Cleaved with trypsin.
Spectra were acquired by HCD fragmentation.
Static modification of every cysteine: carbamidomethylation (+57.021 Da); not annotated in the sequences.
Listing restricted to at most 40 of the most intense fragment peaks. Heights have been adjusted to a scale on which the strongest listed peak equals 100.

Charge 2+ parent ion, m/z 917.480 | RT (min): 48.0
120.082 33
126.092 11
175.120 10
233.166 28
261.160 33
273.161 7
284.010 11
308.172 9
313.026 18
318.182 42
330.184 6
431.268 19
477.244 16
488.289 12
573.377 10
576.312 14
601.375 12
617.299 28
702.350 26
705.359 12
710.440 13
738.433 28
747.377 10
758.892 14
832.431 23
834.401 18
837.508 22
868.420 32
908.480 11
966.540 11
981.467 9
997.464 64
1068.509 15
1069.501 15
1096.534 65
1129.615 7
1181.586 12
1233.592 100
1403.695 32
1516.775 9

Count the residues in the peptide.
It has 15 residues.

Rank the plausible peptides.
GLFLK[+42.0106]HVEYEVSSQR
Conf.: high
Could also be: -

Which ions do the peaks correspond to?
1233.592 -> y10; 1096.534 -> y9; 997.464 -> y8; 318.182 -> b3; 120.082 -> imm(F); 261.160 -> int LF; 1403.695 -> y11; 868.420 -> y7; 738.433 -> b6; 233.166 -> int LF-CO; 617.299 -> y10++; 702.350 -> y11++; 832.431 -> y13++; 837.508 -> b7; 431.268 -> b4; 477.244 -> y4; 758.892 -> y12++; 576.312 -> y5; 710.440 -> a6; 601.375 -> b5; 705.359 -> y6; 126.092 -> imm(K(ac)-NH3); 966.540 -> b8; 908.480 -> prec-H2O++; 175.120 -> y1; 573.377 -> a5; 1516.775 -> y12; 308.172 -> int K[+42.0106]H; 1129.615 -> b9